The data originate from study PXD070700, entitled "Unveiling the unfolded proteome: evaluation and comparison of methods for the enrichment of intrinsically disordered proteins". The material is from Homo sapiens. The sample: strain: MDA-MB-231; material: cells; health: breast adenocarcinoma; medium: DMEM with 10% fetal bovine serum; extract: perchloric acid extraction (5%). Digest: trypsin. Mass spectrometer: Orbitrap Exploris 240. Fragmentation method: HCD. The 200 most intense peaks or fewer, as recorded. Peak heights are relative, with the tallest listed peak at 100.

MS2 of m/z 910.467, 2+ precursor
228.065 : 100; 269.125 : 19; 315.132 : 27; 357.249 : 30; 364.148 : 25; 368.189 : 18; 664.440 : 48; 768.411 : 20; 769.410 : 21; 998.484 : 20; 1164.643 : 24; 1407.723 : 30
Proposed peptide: EGGAVGGQDGEQAPPLPIK
How sure: 60%
Neutral mass: 1818.919 Da
Explained peaks:
m/z 664.440: y(6)
m/z 357.249: y(3)
m/z 315.132: b(4)
m/z 1164.643: y(11)